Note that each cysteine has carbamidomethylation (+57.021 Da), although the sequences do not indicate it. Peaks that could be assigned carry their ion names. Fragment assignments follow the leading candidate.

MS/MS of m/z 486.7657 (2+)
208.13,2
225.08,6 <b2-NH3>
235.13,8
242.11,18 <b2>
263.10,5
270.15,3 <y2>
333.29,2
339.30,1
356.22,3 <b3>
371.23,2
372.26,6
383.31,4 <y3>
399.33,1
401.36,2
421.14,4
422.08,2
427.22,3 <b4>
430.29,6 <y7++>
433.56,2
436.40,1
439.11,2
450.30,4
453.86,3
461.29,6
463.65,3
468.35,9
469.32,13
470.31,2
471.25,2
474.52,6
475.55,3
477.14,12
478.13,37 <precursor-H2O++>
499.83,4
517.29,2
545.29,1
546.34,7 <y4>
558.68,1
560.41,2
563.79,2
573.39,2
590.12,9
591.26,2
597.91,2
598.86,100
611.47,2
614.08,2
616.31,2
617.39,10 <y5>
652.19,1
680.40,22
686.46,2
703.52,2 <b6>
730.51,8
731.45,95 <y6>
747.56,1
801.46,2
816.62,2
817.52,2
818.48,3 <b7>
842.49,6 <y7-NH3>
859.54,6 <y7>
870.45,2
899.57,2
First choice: LQNAYLDK[Label:13C(6)15N(2)]
How sure: 99%
Chemical formula: C37[13C]6H69N9[15N]2O14; Theoretical neutral mass: 971.5167 Da; Error: +0.1 ppm; Measured neutral mass: 971.517 Da

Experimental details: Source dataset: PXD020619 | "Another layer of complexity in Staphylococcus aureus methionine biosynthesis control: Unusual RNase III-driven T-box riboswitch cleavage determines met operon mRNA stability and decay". Source organism: Staphylococcus aureus subsp. aureus str. Newman. The proteins had been digested by trypsin. Fragmented by CID. Fragments were measured at unit resolution, so match them within 0.5 m/z.